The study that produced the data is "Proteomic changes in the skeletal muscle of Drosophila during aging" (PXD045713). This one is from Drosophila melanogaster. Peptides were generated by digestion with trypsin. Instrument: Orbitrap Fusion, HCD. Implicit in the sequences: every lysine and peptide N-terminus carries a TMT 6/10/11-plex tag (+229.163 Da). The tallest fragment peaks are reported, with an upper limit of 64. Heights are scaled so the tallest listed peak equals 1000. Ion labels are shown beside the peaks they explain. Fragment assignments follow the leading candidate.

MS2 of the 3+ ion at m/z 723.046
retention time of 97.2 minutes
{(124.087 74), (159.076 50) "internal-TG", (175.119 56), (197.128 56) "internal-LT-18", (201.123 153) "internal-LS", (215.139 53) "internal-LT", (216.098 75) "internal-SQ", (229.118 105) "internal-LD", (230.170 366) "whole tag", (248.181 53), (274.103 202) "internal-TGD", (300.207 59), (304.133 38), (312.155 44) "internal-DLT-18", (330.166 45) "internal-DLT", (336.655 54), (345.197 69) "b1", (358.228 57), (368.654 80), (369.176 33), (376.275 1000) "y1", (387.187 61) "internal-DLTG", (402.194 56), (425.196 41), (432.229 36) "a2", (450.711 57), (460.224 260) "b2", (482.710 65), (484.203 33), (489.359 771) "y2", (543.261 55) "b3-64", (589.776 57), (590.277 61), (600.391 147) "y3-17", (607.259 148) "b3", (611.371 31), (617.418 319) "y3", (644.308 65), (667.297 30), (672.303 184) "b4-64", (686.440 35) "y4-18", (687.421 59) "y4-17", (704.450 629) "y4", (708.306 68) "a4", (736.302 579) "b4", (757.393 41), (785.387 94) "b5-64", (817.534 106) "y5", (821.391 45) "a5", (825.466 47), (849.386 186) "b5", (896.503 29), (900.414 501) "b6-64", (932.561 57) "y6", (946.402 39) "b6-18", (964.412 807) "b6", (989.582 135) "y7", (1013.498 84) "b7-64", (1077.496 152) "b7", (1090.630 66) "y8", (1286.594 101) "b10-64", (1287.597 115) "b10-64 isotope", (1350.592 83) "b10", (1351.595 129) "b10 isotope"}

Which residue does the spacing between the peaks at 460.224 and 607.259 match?
The match is methionine (M) with oxidation: gap 147.035, residue mass 147.035.

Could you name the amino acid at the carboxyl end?
Lysine, K.

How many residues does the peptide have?
The peptide is 15 residues long.

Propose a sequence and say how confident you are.
DDM(ox)ELDLTGDLSQLK
How sure: 0.99
Other candidates: n/a